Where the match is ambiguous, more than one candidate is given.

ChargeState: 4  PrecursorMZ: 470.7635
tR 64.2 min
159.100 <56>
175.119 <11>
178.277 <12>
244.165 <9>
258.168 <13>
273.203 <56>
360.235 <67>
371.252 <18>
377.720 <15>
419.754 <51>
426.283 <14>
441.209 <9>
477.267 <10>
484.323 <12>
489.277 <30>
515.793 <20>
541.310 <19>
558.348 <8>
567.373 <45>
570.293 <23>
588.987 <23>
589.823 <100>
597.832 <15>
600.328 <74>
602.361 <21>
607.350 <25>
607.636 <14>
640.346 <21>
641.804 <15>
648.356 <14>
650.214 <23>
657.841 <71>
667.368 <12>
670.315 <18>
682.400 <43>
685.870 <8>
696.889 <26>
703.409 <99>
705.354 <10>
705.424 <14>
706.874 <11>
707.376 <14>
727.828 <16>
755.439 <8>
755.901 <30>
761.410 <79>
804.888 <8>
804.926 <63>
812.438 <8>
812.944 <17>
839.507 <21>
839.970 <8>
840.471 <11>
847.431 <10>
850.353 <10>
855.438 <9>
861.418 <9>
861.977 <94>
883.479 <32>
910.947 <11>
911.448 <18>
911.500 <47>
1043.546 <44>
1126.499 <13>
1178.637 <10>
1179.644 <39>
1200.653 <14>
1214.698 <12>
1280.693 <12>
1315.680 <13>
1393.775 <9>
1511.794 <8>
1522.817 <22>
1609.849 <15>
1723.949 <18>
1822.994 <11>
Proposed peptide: VRSEITQPDRDVPLVR
Conf.: 99%
Other contenders: none
Mods: none
Chemical formula: C80H138N26O26
Monoisotopic mass: 1879.0276 Da
Explained intensity: 68%
Bond coverage: 14 of 15
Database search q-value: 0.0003
Source protein: Tau-tubulin kinase 2 (Ttbk2, Q3UVR3)
Location: 426-441
Measured neutral mass: 1879.025 Da
Residues whose order the peaks leave open: Q7-P8
Peaks accounted for:
  175.119 y1
  484.323 y4
  159.100 z1
  258.168 z2
  371.252 z3
  567.373 z5
  682.400 z6
  419.754 z7^2+
  477.267 z8^2+
  1178.637 z10
  589.823 z10^2+
  640.346 z11^2+
  696.889 z12^2+
  761.410 z13^2+
  804.926 z14^2+
  588.987 z15^3+
  273.203 c2
  360.235 c3
  489.277 c4
  602.361 c5
  703.409 c6
  1043.546 c9
  600.328 c10^2+
  657.841 c11^2+
  707.376 c12^2+
  755.901 c13^2+
  812.438 c14^2+
  861.977 c15^2+
  839.507 z7+H
  1179.644 z10+H
  1280.693 z11+H
  1393.775 z12+H
  1522.817 z13+H
  1609.849 z14+H

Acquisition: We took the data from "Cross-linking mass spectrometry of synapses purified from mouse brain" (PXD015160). Species: Mus musculus. Experimental condition: material: hippocampal synaptosomes; treatment: DSSO cross-linking. Protease for the digest: trypsin. Acquisition: ETD on LTQ Orbitrap.